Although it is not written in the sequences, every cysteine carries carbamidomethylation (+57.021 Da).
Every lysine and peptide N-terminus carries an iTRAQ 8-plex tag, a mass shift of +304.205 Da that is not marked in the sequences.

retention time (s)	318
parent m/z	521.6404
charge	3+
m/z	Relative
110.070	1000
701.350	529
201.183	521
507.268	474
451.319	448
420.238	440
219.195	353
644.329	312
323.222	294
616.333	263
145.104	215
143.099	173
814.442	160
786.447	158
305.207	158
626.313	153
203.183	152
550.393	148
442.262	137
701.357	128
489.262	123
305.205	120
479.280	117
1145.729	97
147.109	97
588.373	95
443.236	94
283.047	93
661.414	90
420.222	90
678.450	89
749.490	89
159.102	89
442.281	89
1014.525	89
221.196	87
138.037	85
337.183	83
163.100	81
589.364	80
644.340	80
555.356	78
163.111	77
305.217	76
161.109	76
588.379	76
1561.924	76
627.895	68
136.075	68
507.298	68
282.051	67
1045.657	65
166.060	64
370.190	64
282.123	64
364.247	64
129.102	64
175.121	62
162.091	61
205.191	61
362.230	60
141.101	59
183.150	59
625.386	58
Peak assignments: 451.319 [y1 +K], 550.393 [y2 +V], 678.450 [y3 +Q], 749.490 [y4 +A], 420.238 [b1 +D], 507.268 [b2 +S], 644.329 [b3 +H], 701.350 [b4 +G], 814.442 [b5 +I], 443.236 [b6++ +A], 661.414 [y3-NH3], 489.262 [b2-H2O], 626.313 [b3-H2O], 479.280 [a2], 616.333 [a3], 110.070 [H immonium]
Best candidate: DSHGIAQVK [secure, 99%]
Modified residues: only the fixed ones; Formula: C54[13C]14H115N19[15N]2O20; Calculated mass: 1561.9038 Da; Measured neutral mass: 1561.899 Da; Stretches of unproven order: none

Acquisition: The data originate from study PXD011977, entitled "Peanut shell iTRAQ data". The analysed material came from Arachis hypogaea. Experimental condition: run type: fraction series; material: shell; extract: high-pH reversed-phase peptide fraction; itraq channels: mixed treatment conditions. Proteins were digested with trypsin. Tandem mass spectra were obtained on TripleTOF 5600.